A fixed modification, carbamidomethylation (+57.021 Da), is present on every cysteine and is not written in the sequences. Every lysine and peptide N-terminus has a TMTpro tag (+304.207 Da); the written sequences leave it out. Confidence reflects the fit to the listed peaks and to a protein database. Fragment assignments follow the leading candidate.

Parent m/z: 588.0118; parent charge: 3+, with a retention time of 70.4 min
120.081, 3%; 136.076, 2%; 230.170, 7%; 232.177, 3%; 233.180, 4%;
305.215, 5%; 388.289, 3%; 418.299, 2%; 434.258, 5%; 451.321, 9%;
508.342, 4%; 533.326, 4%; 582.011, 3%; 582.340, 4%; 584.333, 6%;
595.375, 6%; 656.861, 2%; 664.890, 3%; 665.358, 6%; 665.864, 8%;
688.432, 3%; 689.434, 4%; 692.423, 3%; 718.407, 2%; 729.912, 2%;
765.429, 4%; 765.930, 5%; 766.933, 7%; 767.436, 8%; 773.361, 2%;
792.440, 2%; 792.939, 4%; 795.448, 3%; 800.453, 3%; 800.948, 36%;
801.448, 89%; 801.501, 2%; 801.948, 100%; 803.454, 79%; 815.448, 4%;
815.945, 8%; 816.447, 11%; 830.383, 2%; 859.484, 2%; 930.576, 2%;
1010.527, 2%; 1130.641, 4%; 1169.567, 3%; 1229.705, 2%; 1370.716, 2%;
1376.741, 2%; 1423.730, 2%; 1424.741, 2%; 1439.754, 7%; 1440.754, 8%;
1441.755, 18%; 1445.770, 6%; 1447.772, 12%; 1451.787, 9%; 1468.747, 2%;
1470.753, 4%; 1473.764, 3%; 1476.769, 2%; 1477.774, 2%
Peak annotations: 305.215 (whole tag); 434.258 (b1); 451.321 (y1); 508.342 (y2); 533.326 (b2); 582.011 (p-H2O 3+); 582.340 (p-NH3 3+); 595.375 (y3); 664.890 (y10 2+); 859.484 (y5); 1130.641 (y8); 1229.705 (y9)
Likeliest peptide: EVVSAIIESGK with a sodium ion in place of a proton (+21.982 Da); the site is not settled (confidence 0.40)
Neutral mass: 1761.014 Da

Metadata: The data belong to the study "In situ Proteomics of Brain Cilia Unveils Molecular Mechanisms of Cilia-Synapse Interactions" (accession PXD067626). Derived from Mus musculus. Sample conditions: extract: streptavidin-enriched biotinylated proteins; fraction: fraction 7. Proteolysis: trypsin. The experiment used HCD for fragmentation.